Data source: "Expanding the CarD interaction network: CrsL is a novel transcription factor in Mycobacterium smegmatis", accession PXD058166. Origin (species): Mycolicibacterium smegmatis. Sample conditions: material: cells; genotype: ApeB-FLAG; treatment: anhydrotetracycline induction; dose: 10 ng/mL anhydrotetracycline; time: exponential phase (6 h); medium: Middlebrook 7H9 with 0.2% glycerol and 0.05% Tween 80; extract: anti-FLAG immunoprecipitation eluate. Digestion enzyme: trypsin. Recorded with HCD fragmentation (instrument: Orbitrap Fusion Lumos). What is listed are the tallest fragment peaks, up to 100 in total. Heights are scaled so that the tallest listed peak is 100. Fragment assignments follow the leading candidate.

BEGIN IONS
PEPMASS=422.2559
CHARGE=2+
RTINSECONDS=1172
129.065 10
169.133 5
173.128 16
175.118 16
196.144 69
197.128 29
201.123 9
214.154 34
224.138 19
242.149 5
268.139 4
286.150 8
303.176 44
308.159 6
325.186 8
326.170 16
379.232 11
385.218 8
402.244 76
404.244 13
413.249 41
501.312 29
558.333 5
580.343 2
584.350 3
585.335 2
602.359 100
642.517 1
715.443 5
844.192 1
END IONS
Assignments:
  175.118 y1 +R
  303.176 y3 +GA
  402.244 y4 +V
  501.312 y5 +V
  602.359 y6 +T
  715.443 y7 +I
  242.149 b2 +QI
  286.150 y3-NH3
  385.218 y4-NH3
  584.350 y6-H2O
  585.335 y6-NH3
  224.138 b2-H2O
  325.186 b3-H2O
  326.170 b3-NH3
  580.343 b6-H2O
  214.154 a2
  413.249 prec-H2O++
  129.065 GA internal
  173.128 TV-CO internal
  201.123 TV internal
Possible sequences:
* QITVVGAR (confidence 0.99)
Modified residues: none
Molecular formula: C36H66N12O11
Monoisotopic mass: 842.4974 Da
Error: -0.2 ppm
Protein: UvrABC system protein A (uvrA, A0QYW4)
Protein positions: 623-630
Organism: Mycolicibacterium smegmatis
Stretches of unproven order: G6-A7